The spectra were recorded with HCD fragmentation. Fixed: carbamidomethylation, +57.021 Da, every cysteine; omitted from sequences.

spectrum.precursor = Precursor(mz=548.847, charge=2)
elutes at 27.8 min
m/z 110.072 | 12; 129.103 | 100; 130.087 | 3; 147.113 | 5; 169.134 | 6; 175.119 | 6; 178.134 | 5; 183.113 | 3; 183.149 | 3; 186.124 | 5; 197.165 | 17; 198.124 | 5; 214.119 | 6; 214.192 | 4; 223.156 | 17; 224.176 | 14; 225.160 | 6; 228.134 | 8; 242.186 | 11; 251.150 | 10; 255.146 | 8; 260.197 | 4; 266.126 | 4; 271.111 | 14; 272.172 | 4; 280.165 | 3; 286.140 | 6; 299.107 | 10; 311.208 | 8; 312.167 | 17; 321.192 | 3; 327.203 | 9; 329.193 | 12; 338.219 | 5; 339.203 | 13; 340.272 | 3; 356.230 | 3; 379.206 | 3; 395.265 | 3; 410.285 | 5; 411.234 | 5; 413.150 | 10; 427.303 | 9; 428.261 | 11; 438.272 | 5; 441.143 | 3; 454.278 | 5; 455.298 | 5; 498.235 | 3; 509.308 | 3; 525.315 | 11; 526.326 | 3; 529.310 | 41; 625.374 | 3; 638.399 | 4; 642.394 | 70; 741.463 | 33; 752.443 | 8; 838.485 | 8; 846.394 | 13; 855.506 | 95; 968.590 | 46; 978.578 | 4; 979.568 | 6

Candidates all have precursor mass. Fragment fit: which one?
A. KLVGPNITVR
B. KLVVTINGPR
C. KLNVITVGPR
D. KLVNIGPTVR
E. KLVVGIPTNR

Option C, KLNVITVGPR.

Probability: 99%
Labelled peaks: 175.119: y1; 186.124: int. NV-CO; 214.119: int. NV; 214.192: a2; 224.176: b2-H2O; 225.160: b2-NH3; 228.134: int. LN; 242.186: b2; 255.146: y2-NH3; 272.172: y2; 312.167: y3-NH3; 327.203: int. LNV; 329.193: y3; 338.219: b3-H2O; 339.203: b3-NH3; 356.230: b3; 411.234: y4-NH3; 427.303: a4; 428.261: y4; 438.272: b4-NH3; 455.298: b4; 529.310: y5; 625.374: y6-NH3; 642.394: y6; 741.463: y7; 838.485: y8-NH3; 855.506: y8; 968.590: y9